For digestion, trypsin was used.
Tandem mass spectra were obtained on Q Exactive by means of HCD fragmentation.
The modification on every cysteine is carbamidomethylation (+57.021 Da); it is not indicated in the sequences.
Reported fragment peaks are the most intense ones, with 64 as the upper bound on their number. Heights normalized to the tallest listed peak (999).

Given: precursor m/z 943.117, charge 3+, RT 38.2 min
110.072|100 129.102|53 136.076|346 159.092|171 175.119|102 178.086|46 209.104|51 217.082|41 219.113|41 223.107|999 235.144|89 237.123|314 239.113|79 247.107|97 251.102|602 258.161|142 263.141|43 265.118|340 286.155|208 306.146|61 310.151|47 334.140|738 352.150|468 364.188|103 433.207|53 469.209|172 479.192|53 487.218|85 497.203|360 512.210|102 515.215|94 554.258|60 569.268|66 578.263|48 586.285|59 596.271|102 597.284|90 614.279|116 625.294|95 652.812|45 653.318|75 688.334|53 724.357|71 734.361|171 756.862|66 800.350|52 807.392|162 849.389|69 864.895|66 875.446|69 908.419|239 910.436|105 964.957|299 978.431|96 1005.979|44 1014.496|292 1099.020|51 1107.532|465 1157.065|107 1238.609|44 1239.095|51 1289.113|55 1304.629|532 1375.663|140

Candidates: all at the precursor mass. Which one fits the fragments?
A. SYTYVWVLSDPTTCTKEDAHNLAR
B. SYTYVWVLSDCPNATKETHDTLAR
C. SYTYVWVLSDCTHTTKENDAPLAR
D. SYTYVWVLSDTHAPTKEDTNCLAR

Option D: SYTYVWVLSDTHAPTKEDTNCLAR. Matched ions (b and y): 15 for A, 15 for B, 15 for C and 23 for D.

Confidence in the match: 99%
Peak identities:
223.11  a2
334.14  b3-H2O
251.10  b2
1304.63  y11
352.15  b3
1107.53  y19 2+
497.20  b4-H2O
136.08  imm Y
265.12  int(YT)
237.12  int(YT-CO)
964.96  y17 2+
1014.50  y18 2+
908.42  y16 2+
286.16  int(VW)
159.09  imm W
734.36  y6
807.39  y14 2+
258.16  int(VW-CO)
1375.66  y12
614.28  b5
1157.07  y20 2+
364.19  int(TYV)
175.12  y1
596.27  b5-H2O
110.07  imm H
247.11  int(YT-H2O)
978.43  y8
515.22  b4
235.14  int(YV-CO)
487.22  a4
239.11  int(TH)
849.39  y7
756.86  y13 2+
864.90  y15 2+
586.29  a5
1289.11  y22 2+
688.33  y12 2+
800.35  b6
1099.02  y19-NH3 2+
209.10  int(HA)
310.15  int(THA)
652.81  y11 2+
1005.98  y18-NH3 2+
1238.61  y21 2+
263.14  int(YV)
217.08  int(DT)